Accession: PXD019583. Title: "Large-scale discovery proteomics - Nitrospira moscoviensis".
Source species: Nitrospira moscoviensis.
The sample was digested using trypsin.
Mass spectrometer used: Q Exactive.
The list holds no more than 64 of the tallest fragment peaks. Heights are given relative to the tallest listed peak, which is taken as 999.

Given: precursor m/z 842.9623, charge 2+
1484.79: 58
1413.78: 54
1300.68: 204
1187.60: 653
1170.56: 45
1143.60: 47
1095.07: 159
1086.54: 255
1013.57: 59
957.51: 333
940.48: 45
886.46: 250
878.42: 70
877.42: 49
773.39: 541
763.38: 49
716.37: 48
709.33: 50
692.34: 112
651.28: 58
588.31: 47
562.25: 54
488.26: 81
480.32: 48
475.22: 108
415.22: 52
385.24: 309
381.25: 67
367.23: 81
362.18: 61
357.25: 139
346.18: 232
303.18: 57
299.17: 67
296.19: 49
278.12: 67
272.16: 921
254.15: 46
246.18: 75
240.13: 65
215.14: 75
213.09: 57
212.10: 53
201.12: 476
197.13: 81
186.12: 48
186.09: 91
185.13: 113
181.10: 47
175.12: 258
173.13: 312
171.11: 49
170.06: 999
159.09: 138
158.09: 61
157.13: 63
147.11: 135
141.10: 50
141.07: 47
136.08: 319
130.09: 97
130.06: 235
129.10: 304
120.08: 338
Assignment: TVALITEAIGQIEGNR 0.99
Chemical formula: C72H125N21O25
Protein: Uncharacterized protein (NITMOv2_0486, A0A0K2G8L4)
Protein positions: 46-61
Organism: Nitrospira moscoviensis
Measured neutral mass: 1683.910 Da
Stretches of unproven order: T1-V2, G14-N15
Annotation: 175.12 is y1 | 346.18 is y3 | 475.22 is y4 | 588.31 is y5 | 716.37 is y6 | 773.39 is y7 | 886.46 is y8 | 957.51 is y9 | 1086.54 is y10 | 1187.60 is y11 | 1300.68 is y12 | 1484.79 is y14 | 201.12 is b2 | 272.16 is b3 | 385.24 is b4 | 158.09 is y1-NH3 | 940.48 is y9-NH3 | 1170.56 is y11-NH3 | 254.15 is b3-H2O | 367.23 is b4-H2O | 480.32 is b5-H2O | 173.13 is a2 | 357.25 is a4 | 157.13 is int AL-CO | 171.11 is int VA | 185.13 is int AL | 186.09 is int GQ | 197.13 is int IT-H2O | 215.14 is int IT | 299.17 is int IGQ | 415.22 is int ITEA